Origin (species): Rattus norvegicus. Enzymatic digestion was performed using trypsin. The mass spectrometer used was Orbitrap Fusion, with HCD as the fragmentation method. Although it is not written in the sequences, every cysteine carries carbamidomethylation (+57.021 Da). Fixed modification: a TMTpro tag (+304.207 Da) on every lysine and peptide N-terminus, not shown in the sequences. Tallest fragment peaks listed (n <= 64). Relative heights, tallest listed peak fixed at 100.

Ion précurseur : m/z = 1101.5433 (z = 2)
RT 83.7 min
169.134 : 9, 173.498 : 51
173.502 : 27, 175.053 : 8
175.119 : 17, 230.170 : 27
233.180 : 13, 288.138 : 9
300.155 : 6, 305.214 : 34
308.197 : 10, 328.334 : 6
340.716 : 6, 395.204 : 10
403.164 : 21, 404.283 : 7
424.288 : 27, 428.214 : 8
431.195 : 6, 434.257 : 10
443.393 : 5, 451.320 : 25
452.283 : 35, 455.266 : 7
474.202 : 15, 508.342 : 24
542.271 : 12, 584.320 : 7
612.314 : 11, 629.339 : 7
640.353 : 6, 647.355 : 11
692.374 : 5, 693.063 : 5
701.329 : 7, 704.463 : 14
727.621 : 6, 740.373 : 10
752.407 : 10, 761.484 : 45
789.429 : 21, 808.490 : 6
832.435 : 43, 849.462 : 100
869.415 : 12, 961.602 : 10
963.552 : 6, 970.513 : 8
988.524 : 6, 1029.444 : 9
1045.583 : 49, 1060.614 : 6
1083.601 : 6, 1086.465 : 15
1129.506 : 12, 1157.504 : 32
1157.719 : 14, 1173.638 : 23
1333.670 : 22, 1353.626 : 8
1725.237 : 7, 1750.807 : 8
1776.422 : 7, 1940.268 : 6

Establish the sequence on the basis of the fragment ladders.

Precursor m/z 1101.5433 at 2+ works out to 2201.072 Da neutral mass.

y series from the C-terminal end, starting value H2O + H+ (19.018):
y1 175.119: +156.101 = R
y3 395.204: +220.085 = a gap consistent with G + Y
y4 542.271: +147.067 = F
y6 752.407: +210.136 = a gap consistent with L/I + P
y7 849.462: +97.055 = P
y9 1045.583: +196.121 = a gap consistent with P + V
y ion 1173.638: +128.055 = a gap consistent with Q, or A + G
y ion 1333.670: +160.032 = C(+57.02)
y ion 1750.807: +417.137 = an unresolved gap
Taking the last y ion from MH+ leaves 451.27 = F with the terminal +304.21

The b series goes from the N-terminus, and its starting value is a proton (1.007):
b1 452.283: +451.276 = F with the terminal +304.21
b2 612.314: +160.031 = C(+57.02)
b3 740.373: +128.059 = Q
b4 869.415: +129.042 = E
b5 1029.444: +160.029 = C(+57.02)
b6 1086.465: +57.021 = G
b7 1157.504: +71.039 = A
b9 1353.626: +196.122 = a gap consistent with P + V

These singly charged ions give only part of the sequence: FCQECGA[196.122 Da]P[210.136 Da]F[220.085 Da]R.

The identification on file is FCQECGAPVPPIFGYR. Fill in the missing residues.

PV weighs 196.121, for the gap of 196.122.
PI weighs 210.137, for the gap of 210.136.
GY weighs 220.085, for the gap of 220.085.
Peptide mass: 2201.072 Da (calculated).

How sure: 99%
Interpreted peaks:
m/z 175.119: y1
m/z 305.214: intact tag
m/z 308.197: int(PPI)
m/z 395.204: y3
m/z 424.288: a1
m/z 452.283: b1
m/z 455.266: int(PPIF)
m/z 542.271: y4
m/z 584.320: a2
m/z 612.314: b2
m/z 740.373: b3
m/z 752.407: y6
m/z 832.435: y7-NH3
m/z 849.462: y7
m/z 869.415: b4
m/z 1029.444: b5
m/z 1045.583: y9
m/z 1086.465: b6
m/z 1129.506: a7
m/z 1157.504: b7
m/z 1173.638: y11
m/z 1333.670: y12
m/z 1353.626: b9
m/z 1750.807: y15